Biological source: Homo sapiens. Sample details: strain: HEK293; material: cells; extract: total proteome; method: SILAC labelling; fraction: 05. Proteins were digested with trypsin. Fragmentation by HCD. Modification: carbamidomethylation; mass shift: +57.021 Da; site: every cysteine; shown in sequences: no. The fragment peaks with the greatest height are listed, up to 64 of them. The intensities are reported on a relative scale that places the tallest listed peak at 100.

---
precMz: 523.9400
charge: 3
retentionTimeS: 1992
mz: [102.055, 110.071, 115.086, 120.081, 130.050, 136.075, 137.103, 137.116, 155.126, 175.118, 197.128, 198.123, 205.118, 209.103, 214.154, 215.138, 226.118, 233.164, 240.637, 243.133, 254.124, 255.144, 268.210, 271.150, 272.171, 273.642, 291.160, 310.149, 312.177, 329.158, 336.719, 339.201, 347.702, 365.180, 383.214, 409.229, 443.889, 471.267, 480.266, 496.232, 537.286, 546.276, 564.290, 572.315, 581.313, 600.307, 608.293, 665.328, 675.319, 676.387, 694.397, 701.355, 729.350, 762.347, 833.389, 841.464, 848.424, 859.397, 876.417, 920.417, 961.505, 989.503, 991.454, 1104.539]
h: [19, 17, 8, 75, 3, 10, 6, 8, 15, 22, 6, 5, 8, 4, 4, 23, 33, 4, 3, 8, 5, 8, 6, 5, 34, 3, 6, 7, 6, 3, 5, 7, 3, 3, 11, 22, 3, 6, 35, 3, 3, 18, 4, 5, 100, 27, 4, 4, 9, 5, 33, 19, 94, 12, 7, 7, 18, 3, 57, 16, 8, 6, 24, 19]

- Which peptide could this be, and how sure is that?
  NRLSEEFLTAHPR (prob. 99%)

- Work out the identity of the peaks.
  175.118	y1 +R
272.171	y2 +P
409.229	y3 +H
205.118	y3(2+)
480.266	y4 +A
240.637	y4(2+)
581.313	y5 +T
291.160	y5(2+)
694.397	y6 +L
347.702	y6(2+)
841.464	y7 +F
271.150	b2 +NR
471.267	b4 +LS
600.307	b5 +E
729.350	b6 +E
365.180	b6(2+)
876.417	b7 +F
989.503	b8 +L
255.144	y2-NH3
564.290	y5-NH3
676.387	y6-H2O
254.124	b2-NH3
859.397	b7-NH3
572.315	a5
701.355	a6
848.424	a7
961.505	a8
197.128	int LT-H2O
209.103	int AH
215.138	int LT
310.149	int TAH
102.055	E immonium
110.071	H immonium
120.081	F immonium

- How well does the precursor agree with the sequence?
  m/z calculated: 523.9426. Resulting error: -4.9 ppm.

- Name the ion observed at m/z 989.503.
  The signal at m/z 989.503 is annotated b8: the first 8 residues (NRLSEEFL), charge 1+.

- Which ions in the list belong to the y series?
  y1, y2, y3, y4, y5, y6 and y7.